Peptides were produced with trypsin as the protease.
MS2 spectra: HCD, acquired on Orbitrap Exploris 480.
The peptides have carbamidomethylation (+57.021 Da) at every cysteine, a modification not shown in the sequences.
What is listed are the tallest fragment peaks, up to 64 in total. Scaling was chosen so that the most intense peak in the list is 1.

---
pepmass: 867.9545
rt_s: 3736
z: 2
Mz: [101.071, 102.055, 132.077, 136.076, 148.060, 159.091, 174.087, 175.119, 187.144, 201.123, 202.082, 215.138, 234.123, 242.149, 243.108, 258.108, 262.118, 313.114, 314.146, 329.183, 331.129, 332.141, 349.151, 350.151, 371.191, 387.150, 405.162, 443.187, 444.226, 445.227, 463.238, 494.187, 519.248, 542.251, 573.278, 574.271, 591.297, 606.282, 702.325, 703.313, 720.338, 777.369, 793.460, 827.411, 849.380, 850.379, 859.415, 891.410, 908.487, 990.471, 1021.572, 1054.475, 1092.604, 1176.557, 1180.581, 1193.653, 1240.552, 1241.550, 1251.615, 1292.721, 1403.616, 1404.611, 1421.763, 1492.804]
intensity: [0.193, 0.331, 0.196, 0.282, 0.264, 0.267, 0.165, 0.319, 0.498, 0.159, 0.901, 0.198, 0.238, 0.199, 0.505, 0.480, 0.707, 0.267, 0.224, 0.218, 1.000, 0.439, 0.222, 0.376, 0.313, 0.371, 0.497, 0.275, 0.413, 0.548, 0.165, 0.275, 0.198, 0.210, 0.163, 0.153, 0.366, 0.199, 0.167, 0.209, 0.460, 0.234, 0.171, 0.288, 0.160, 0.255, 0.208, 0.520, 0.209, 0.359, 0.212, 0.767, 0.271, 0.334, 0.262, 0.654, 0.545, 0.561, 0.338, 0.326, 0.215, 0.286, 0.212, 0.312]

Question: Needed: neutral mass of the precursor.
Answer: A neutral mass of 1733.894 Da follows from (m/z − 1.00728) × 2.

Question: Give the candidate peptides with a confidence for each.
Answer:
1. NQAEVTALDYDIVRK, 99%

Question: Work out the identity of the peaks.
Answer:
* 101.071 = Imm-Q
* 102.055 = Imm-E
* 136.076 = Imm-Y
* 243.108 = b2
* 314.146 = b3
* 443.187 = b4
* 542.251 = b5
* 793.460 = y6
* 908.487 = y7
* 1021.572 = y8
* 1092.604 = y9
* 1193.653 = y10
* 1292.721 = y11
* 1421.763 = y12
* 1492.804 = y13
Further peaks fit a co-eluting peptide: NSEYWYNNM(+15.99)NNIR (2+, m/z 867.37): y1 175.119, b2 202.082, b4 494.187, y6 777.369, y7 891.410, y8 1054.475, y9 1240.552, y10 1403.616